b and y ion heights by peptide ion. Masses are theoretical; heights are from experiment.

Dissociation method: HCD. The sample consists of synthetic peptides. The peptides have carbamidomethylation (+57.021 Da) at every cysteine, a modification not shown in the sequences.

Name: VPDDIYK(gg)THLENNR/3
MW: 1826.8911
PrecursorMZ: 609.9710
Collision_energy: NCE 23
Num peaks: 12
197.128 11 b(2)
427.182 6 b(4)
532.247 6 y(4)
540.266 6 b(5)
563.292 6 y(8)(2+)
592.291 11 b(9)(2+)
644.823 44 y(9)(2+)
645.331 33 y(5)
701.365 17 y(10)(2+)
758.879 33 y(11)(2+)
816.392 100 y(12)(2+)
864.919 89 y(13)(2+)

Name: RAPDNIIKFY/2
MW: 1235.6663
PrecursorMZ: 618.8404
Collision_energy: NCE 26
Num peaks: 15
182.081 4 y(1)
329.150 29 y(2)
334.180 4 b(6)(2+)
390.722 5 b(7)(2+)
440.225 10 b(4)
454.769 4 b(8)(2+)
457.245 26 y(3)
528.303 100 b(9)(2+)
554.268 7 b(5)
570.329 5 y(4)
667.352 35 b(6)
780.436 100 b(7)
797.456 9 y(6)
908.531 52 b(8)
1055.600 1 b(9)

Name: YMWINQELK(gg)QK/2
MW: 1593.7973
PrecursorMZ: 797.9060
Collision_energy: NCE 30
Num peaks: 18
147.113 6 y(1)
275.171 9 y(2)
295.111 34 b(2)
481.190 38 b(3)
501.272 4 y(7)(2+)
517.309 26 y(3)
557.814 4 y(8)(2+)
594.274 4 b(4)
630.393 19 y(4)
650.854 17 y(9)(2+)
708.317 3 b(5)
716.374 5 y(10)(2+)
759.436 18 y(5)
887.495 14 y(6)
1001.537 100 y(7)
1114.621 46 y(8)
1300.701 24 y(9)
1431.741 3 y(10)

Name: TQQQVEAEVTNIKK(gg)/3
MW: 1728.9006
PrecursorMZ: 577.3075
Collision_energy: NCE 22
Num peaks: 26
230.114 32 b(2)
261.156 9 y(1)
308.692 1 y(4)(2+)
358.172 9 b(3)
359.216 19 y(5)(2+)
389.251 16 y(2)
408.751 17 y(6)(2+)
473.272 5 y(7)(2+)
486.231 12 b(4)
502.335 16 y(3)
508.790 11 y(8)(2+)
573.312 9 y(9)(2+)
585.299 26 b(5)
616.378 42 y(4)
622.846 6 y(10)(2+)
686.875 8 y(11)(2+)
714.342 27 b(6)
717.425 100 y(5)
750.904 45 y(12)(2+)
785.379 23 b(7)
816.494 29 y(6)
914.421 55 b(8)
945.536 10 y(7)
1013.490 10 b(9)
1016.573 8 y(8)
1145.616 3 y(9)

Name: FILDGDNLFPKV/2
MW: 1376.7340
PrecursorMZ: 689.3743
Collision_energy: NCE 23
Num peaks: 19
246.181 3 y(2)
261.160 51 b(2)
343.234 35 y(3)
374.244 9 b(3)
489.271 6 b(4)
490.302 8 y(4)
559.298 15 y(10)(2+)
603.386 2 y(5)
615.840 5 y(11)(2+)
661.319 2 b(6)
717.429 3 y(6)
775.362 5 b(7)
832.456 3 y(7)
888.446 6 b(8)
889.478 19 y(8)
1004.505 40 y(9)
1035.515 14 b(9)
1117.589 100 y(10)
1230.673 3 y(11)

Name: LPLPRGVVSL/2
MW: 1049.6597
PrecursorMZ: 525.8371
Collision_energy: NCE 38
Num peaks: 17
132.102 35 y(1)
211.144 56 b(2)
219.134 57 y(2)
318.202 1 y(3)
324.228 3 b(3)
364.227 1 y(7)(2+)
367.240 4 b(7)(2+)
469.295 6 y(9)(2+)
577.382 2 b(5)
630.393 3 y(6)
634.404 2 b(6)
727.446 100 y(7)
733.472 11 b(7)
832.540 10 b(8)
840.530 31 y(8)
919.572 4 b(9)
937.583 33 y(9)

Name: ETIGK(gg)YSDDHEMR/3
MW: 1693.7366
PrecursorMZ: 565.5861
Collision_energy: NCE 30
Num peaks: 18
175.119 6 y(1)
231.098 10 b(2)
286.634 7 y(4)(2+)
306.159 13 y(2)
344.148 18 y(5)(2+)
401.661 4 y(6)(2+)
435.202 8 y(3)
445.177 18 y(7)(2+)
526.709 55 y(8)(2+)
572.261 10 y(4)
647.778 34 y(9)(2+)
676.288 100 y(10)(2+)
687.288 7 y(5)
732.830 32 y(11)(2+)
783.354 3 y(12)(2+)
802.315 7 y(6)
889.347 19 y(7)
1052.410 24 y(8)

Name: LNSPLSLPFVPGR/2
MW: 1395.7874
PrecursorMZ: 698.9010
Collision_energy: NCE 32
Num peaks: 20
175.119 3 y(1)
228.134 16 b(2)
232.140 1 y(2)
315.166 8 b(3)
329.193 41 y(3)
336.695 2 y(6)(2+)
412.219 2 b(4)
428.262 4 y(4)
525.303 1 b(5)
541.821 7 y(10)(2+)
575.330 3 y(5)
585.338 2 y(11)(2+)
612.335 2 b(6)
672.383 100 y(6)
725.419 2 b(7)
785.467 12 y(7)
872.499 24 y(8)
985.583 6 y(9)
1082.636 19 y(10)
1169.668 8 y(11)

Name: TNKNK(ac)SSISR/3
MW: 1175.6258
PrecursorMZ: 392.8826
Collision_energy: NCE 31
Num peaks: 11
175.119 53 y(1)
262.151 54 y(2)
314.674 8 b(5)(2+)
375.235 50 y(3)
458.236 27 b(4)
462.267 100 y(4)
481.275 41 y(8)(2+)
538.296 9 y(9)(2+)
549.299 82 y(5)
719.405 46 y(6)
833.448 58 y(7)

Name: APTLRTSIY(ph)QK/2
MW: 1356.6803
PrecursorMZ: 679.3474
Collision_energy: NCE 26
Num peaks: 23
147.113 62 y(1)
169.097 10 b(2)
270.145 5 b(3)
275.171 44 y(2)
383.229 3 b(4)
518.201 90 y(3)
539.330 29 b(5)
542.265 33 b(9)(2+)
544.779 10 y(8)(2+)
595.302 100 y(9)(2+)
606.295 49 b(10)(2+)
631.285 12 y(4)
640.378 19 b(6)
643.829 75 y(10)(2+)
718.317 21 y(5)
727.410 18 b(7)
819.365 25 y(6)
840.494 93 b(8)
975.466 10 y(7)
1083.523 73 b(9)
1088.550 4 y(8)
1189.598 18 y(9)
1211.582 80 b(10)

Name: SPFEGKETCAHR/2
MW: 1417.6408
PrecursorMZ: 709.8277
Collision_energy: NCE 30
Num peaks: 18
175.119 24 y(1)
185.092 42 b(2)
332.160 28 b(3)
461.203 32 b(4)
479.730 19 y(8)(2+)
518.225 8 b(5)
543.246 10 y(4)
544.251 34 y(9)(2+)
617.785 69 y(10)(2+)
644.293 47 y(5)
646.320 12 b(6)
666.312 91 y(11)(2+)
773.336 54 y(6)
901.431 24 y(7)
958.452 100 y(8)
1087.495 58 y(9)
1234.563 39 y(10)
1244.536 12 b(11)

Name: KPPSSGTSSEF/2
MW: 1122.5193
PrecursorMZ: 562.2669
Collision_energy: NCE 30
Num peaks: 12
166.086 100 y(1)
226.155 15 b(2)
295.129 3 y(2)
323.208 5 b(3)
328.174 3 b(7)(2+)
479.727 5 b(10)(2+)
497.272 5 b(5)
554.293 8 b(6)
655.341 16 b(7)
742.373 34 b(8)
829.405 49 b(9)
958.448 86 b(10)

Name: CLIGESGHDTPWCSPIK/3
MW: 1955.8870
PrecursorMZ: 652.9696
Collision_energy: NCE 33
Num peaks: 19
147.113 40 y(1)
260.197 10 y(2)
274.122 99 b(2)
357.250 35 y(3)
387.206 17 b(3)
444.282 21 y(4)
604.312 19 y(5)
620.793 15 y(10)(2+)
649.303 5 y(11)(2+)
692.819 28 y(12)(2+)
785.851 85 y(14)(2+)
790.392 13 y(6)
842.393 100 y(15)(2+)
887.444 77 y(7)
898.935 5 y(16)(2+)
988.492 31 y(8)
1103.519 35 y(9)
1240.578 11 y(10)
1297.599 5 y(11)

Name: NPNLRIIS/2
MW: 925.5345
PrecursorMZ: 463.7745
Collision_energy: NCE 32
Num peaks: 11
106.050 31 y(1)
212.103 26 b(2)
219.134 10 y(2)
298.169 7 b(5)(2+)
406.753 51 y(7)(2+)
488.319 21 y(4)
595.331 15 b(5)
601.403 70 y(5)
708.415 16 b(6)
715.446 100 y(6)
812.499 17 y(7)